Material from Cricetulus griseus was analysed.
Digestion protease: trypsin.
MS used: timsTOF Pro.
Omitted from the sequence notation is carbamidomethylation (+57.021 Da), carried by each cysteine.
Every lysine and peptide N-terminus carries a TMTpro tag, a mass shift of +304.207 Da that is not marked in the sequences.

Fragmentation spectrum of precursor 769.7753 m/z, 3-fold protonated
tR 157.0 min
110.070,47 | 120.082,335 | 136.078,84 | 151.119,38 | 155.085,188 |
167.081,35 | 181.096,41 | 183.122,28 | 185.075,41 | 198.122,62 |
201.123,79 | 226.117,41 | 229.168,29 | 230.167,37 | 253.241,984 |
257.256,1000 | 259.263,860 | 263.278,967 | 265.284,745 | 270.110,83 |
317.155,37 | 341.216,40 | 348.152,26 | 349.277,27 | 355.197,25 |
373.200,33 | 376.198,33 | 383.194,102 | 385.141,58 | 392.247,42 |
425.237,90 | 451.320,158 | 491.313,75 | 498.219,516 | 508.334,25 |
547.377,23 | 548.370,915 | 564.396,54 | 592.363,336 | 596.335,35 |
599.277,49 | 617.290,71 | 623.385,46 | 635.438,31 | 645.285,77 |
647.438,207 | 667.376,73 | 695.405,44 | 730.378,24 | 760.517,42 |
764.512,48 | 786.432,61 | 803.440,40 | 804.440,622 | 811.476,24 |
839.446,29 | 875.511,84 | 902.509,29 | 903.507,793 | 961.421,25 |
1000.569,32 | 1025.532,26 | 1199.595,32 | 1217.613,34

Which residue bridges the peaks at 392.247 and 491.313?
The gap comes to 99.066. The residue that fits is valine (V), residue mass 99.068.

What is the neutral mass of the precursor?
M = (m/z − 1.00728) × 3 = 2306.304 Da.

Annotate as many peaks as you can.
y2 548.370; b6 903.507; b5 804.440; internal PGDLD 498.219; b3 592.363; F immonium 120.082; y3 647.438; y1 451.320; internal PGDL 383.194; a6 875.511; internal PGD 270.110; internal PGDLDF 645.285; b2 491.313; b5-H2O 786.432; y4 760.517; b1 392.247; b7 1000.569

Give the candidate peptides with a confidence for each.
* SVTPDVPGDLDFLVPK	0.99

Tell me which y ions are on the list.
y1, y2, y3 and y4.

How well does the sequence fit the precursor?
Compared with the calculated m/z (769.7746), the error amounts to +0.9 ppm.